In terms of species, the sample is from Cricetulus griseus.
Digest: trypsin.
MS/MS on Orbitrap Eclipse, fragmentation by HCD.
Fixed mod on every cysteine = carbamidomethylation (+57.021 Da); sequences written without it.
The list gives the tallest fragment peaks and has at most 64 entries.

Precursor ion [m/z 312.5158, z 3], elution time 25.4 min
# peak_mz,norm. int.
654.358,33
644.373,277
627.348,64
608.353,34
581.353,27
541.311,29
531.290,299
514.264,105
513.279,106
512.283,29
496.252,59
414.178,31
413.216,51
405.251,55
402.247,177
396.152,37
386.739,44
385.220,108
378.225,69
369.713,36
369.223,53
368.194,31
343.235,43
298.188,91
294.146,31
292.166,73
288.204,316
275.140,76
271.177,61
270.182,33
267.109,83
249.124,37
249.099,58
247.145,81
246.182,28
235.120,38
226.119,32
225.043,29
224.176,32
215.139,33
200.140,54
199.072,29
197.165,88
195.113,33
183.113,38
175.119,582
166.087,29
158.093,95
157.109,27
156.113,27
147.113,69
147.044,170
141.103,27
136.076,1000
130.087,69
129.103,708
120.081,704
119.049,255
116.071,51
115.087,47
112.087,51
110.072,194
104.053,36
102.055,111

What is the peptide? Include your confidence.
YKIENIR
Conf.: 0.99

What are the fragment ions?
102.055 [imm E]; 112.087 [imm R-NH3]; 136.076 [imm Y]; 157.109 [y1-H2O+]; 158.093 [y1-NH3+]; 175.119 [y1+]; 271.177 [y2-NH3+]; 275.140 [b2-NH3+]; 288.204 [y2+]; 292.166 [b2+]; 378.225 [y6-NH3++]; 385.220 [y3-NH3+]; 386.739 [y6++]; 402.247 [y3+]; 405.251 [b3+]; 513.279 [y4-H2O+]; 514.264 [y4-NH3+]; 531.290 [y4+]; 627.348 [y5-NH3+]; 644.373 [y5+]

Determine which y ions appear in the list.
y1, y2, y3, y4, y5 and y6.

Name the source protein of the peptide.
Ubiquitin carboxyl-terminal hydrolase (Uchl5, G3HUN1), residues 281 to 287.